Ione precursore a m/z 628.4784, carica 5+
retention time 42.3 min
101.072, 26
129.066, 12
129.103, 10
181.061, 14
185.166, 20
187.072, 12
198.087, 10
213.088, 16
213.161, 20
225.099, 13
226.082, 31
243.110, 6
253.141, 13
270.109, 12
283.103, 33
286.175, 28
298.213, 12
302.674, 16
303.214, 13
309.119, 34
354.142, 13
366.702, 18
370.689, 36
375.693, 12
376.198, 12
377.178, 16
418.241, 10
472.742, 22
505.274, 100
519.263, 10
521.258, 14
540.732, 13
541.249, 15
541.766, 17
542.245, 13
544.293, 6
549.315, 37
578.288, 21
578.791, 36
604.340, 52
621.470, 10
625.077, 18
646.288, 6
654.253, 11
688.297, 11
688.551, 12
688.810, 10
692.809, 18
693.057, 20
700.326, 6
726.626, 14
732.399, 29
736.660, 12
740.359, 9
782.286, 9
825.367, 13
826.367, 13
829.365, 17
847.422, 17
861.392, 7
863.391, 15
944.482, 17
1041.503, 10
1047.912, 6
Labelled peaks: y2 303.214, y3 418.241, y4 505.274, y4++ 253.141, y5 604.340, y5++ 302.674, y7 732.399, y7++ 366.702, y8 847.422, y9 944.482, y9++ 472.742, y16++ 863.391, y23+++ 861.392, b2 243.110, y1-H2O 129.103, b2-H2O 225.099, b2-NH3 226.082, b3-NH3 283.103, b4-NH3 354.142, b7-H2O 654.253, a1 101.072, p-NH3^5 625.077, GA internal 129.066, GE internal 187.072, PD internal 213.088, PDG internal 270.109
Rank 1: QNGAGEDNQQENKPSHEDESPDGAVSDRK
ID confidence: 90%
Next best: n/a
Error: +1.2 ppm
Explained intensity: 48%
Protein match: Zinc finger protein 532 (ZNF532, Q9HCE3)
Residues: 1237-1265
Protein's organism: Homo sapiens
Stretches of unproven order: Q1-N2, G3-E6, D7-K13, P14-S20, G23-A24, R28-K29

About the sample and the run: The material is from Homo sapiens. The digest was prepared with trypsin. Dissociation method: HCD.